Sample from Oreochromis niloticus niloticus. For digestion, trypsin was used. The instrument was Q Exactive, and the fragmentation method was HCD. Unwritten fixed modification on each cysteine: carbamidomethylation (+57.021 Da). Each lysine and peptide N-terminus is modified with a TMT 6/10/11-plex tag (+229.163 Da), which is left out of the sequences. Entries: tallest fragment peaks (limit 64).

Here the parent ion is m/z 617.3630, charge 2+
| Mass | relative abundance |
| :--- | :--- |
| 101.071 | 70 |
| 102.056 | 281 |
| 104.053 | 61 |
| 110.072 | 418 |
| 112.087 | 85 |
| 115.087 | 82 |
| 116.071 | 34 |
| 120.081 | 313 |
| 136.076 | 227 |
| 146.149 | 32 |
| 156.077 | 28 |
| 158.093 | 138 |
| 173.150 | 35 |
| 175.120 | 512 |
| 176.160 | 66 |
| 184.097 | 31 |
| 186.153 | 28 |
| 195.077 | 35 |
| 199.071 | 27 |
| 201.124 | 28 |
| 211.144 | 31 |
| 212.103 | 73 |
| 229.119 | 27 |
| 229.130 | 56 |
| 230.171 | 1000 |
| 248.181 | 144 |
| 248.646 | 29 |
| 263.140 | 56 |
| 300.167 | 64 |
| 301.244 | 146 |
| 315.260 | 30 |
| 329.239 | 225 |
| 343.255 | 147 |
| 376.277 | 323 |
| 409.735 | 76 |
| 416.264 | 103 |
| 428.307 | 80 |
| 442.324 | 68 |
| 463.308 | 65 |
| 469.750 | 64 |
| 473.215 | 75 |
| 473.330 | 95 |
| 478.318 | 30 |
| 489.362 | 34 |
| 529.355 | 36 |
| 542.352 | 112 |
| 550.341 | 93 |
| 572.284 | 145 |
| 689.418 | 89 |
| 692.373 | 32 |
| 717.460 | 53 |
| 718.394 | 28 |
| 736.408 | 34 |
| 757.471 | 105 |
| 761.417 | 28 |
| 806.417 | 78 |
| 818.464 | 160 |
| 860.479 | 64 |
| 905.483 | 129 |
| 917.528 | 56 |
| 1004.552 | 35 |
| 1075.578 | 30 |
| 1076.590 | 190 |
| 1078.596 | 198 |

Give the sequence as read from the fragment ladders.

The precursor has m/z 617.3630 and charge 2+, which gives a neutral mass of 1232.711 Da.

The y-ion series, read from the C-terminus, with a start of 19.018 (water plus a proton):
y1 175.120: +156.102 = R
y? 416.264: +241.144 = a gap that may be L/I + Q (this step gives no order)
y? 692.373: +276.109 = a gap that may be E + F (this step gives no order)
y? 806.417: +114.044 = N
y? 905.483: +99.066 = V
Remaining mass between the last y ion and MH+: 328.24 = V with the terminal +229.16

The b series is read from the N-terminus and starts from a proton (1.007):
b1 329.239: +328.232 = V with the terminal +229.16
b2 428.307: +99.068 = V
b3 542.352: +114.045 = N
b4 689.418: +147.066 = F
b5 818.464: +129.046 = E
b6 917.528: +99.064 = V
Mass difference, last b ion to MH+ minus H2O: 298.18 = a gap, not read here

From b 917.528, y 175.120 and the neutral mass: 142.08 = tentatively A + A

That gives VVNFEV[142.08]R; these steps do not settle the rest.

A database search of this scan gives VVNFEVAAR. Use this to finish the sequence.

- AA: calculated 142.074, observed 142.08
Total: 1232.708 Da calculated, 1232.711 Da from the precursor.

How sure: 0.99
Annotation: intact tag = 230.171, y1 = 175.120, Imm-F = 120.081, Imm-E = 102.056, b1 = 329.239, b5 = 818.464, a1 = 301.244, y1-NH3 = 158.093, y8 = 905.483, b3 = 542.352, y4 = 416.264, b4 = 689.418, Imm-R-NH3 = 112.087, b2 = 428.307, y7 = 806.417, y3-NH3 = 300.167, y2-NH3 = 229.130, b6 = 917.528, y6 = 692.373